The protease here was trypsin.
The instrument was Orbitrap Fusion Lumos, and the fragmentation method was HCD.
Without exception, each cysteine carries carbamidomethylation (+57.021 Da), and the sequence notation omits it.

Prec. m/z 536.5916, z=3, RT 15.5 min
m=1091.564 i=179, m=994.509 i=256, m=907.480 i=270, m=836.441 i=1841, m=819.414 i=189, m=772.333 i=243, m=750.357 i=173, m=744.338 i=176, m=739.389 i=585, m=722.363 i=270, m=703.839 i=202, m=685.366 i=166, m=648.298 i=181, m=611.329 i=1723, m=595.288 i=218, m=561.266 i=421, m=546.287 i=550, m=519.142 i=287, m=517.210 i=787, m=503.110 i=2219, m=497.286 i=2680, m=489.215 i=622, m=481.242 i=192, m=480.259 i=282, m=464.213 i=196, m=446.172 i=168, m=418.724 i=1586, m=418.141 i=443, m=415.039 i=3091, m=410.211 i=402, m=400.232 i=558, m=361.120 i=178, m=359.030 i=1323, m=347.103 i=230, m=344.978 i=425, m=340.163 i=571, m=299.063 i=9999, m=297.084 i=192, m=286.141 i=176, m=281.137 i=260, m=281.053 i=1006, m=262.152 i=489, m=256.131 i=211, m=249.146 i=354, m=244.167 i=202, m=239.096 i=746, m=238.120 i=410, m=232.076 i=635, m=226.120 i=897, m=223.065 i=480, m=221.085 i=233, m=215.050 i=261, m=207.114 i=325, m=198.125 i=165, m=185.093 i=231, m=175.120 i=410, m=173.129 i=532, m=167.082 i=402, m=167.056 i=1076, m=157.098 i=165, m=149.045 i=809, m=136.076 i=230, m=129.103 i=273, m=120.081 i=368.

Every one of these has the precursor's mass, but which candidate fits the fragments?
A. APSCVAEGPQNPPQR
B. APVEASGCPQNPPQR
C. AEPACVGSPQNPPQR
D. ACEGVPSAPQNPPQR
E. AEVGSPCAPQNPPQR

D, ACEGVPSAPQNPPQR.

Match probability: 99%
Marked peaks:
175.120 y1
400.232 y3
497.286 y4
249.146 y4 2+
611.329 y5
739.389 y6
836.441 y7
418.724 y7 2+
907.480 y8
994.509 y9
1091.564 y10
546.287 y10 2+
232.076 b2
361.120 b3
418.141 b4
517.210 b5
772.333 b8
480.259 y4-NH3
722.363 y6-NH3
819.414 y7-NH3
410.211 y7-NH3 2+
489.215 a5
744.338 a8
238.120 internal PSA-H2O
256.131 internal PSA
286.141 internal EGV
340.163 internal PQN
347.103 internal CEG
446.172 internal CEGV
481.242 internal PSAPQ
595.288 internal PSAPQN